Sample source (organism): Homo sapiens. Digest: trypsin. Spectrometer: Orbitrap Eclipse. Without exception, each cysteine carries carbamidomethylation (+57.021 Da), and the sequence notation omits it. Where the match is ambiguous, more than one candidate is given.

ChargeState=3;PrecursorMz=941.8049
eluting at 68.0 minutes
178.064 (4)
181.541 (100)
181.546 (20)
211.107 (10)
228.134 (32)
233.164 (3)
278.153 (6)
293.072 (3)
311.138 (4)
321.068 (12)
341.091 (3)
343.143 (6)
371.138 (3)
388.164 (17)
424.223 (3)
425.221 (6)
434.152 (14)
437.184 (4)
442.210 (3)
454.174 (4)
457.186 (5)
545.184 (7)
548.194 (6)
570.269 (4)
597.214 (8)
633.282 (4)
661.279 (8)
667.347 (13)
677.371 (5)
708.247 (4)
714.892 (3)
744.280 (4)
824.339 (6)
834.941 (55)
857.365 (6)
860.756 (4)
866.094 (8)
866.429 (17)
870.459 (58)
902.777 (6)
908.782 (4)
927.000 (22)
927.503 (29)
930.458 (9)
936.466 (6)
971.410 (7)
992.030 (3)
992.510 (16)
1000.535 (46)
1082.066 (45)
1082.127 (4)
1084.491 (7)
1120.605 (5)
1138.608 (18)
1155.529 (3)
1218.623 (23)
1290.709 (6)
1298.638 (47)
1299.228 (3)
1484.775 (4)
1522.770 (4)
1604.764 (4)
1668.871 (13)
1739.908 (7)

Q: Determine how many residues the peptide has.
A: Number of residues: 24.

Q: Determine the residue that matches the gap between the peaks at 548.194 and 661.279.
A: The gap comes to 113.085. The residue that fits is leucine or isoleucine (L/I), residue mass 113.084.

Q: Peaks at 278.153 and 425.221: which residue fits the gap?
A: The separation is 147.068, consistent with phenylalanine (F) at residue mass 147.068.

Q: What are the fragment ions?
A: 211.107 is b2-NH3 | 228.134 is b2 | 278.153 is y2 | 293.072 is CC-CO internal | 311.138 is YF internal | 321.068 is CC internal | 371.138 is b3-NH3 | 388.164 is b3 | 424.223 is LYF internal | 425.221 is y3 | 434.152 is CCL internal | 437.184 is CLY internal | 548.194 is b4 | 597.214 is CCLY internal | 633.282 is a5 | 661.279 is b5 | 667.347 is y5 | 824.339 is b6 | 834.941 is y15^2 | 866.094 is y22^3 | 866.429 is y22^3+i | 870.459 is y16^2 | 908.782 is y23^3 | 927.000 is y17^2 | 927.503 is y17^2+i | 971.410 is b7 | 992.030 is y18-NH3^2 | 992.510 is y8 | 1000.535 is y18^2 | 1082.066 is y19^2 | 1084.491 is b8 | 1120.605 is y9 | 1138.608 is y20^2 | 1155.529 is b9 | 1218.623 is y21^2 | 1290.709 is y11 | 1298.638 is y22^2 | 1668.871 is y15 | 1739.908 is y16

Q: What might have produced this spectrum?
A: VQCCLYFIAPSGHGLKPLDIEFMK, 0.99